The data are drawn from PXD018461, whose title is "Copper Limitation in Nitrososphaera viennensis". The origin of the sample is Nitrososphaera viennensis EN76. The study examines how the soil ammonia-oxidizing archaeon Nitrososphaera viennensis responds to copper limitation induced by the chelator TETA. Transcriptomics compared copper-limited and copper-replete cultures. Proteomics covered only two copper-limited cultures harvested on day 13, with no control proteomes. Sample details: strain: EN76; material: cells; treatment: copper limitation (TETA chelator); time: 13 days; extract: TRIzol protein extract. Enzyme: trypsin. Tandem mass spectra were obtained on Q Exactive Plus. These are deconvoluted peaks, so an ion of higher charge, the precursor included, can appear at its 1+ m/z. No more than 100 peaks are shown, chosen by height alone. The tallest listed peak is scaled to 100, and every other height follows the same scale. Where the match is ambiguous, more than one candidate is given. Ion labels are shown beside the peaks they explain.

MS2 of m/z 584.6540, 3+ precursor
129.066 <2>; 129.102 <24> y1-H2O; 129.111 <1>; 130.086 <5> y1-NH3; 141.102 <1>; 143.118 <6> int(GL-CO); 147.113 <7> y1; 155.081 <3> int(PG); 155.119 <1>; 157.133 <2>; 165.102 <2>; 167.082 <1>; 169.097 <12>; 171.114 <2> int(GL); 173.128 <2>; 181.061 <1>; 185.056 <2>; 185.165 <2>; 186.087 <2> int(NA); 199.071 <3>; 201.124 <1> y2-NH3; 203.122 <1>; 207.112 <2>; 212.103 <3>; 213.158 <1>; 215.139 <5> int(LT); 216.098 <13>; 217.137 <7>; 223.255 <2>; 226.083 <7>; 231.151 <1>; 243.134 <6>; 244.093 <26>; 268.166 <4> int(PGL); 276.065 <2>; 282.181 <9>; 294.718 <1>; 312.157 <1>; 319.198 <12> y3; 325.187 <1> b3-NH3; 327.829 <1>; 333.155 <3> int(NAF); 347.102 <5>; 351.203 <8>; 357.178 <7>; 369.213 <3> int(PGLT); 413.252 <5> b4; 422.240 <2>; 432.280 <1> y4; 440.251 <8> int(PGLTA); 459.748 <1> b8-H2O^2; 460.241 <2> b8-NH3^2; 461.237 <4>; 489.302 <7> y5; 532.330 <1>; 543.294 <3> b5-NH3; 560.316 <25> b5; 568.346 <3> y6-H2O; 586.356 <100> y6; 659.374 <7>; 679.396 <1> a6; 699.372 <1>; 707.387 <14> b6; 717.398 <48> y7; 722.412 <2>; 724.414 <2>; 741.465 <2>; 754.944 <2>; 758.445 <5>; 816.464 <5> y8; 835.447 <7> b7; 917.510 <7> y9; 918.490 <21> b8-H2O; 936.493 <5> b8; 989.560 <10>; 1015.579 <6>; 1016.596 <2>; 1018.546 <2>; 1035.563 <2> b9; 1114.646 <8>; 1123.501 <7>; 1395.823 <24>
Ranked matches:
* KVNAFFQTVMPGLTAK [99%]
Mods: none
Monoisotopic mass: 1750.9440 Da
Precursor mass error: -2.2 ppm
Bonds covered: 11 of 15
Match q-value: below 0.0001
From protein: DNA topoisomerase 1 (topoI, A0A060HQD6)
Species: Nitrososphaera viennensis
Residues the ladder does not order: K1-A4, T14-A15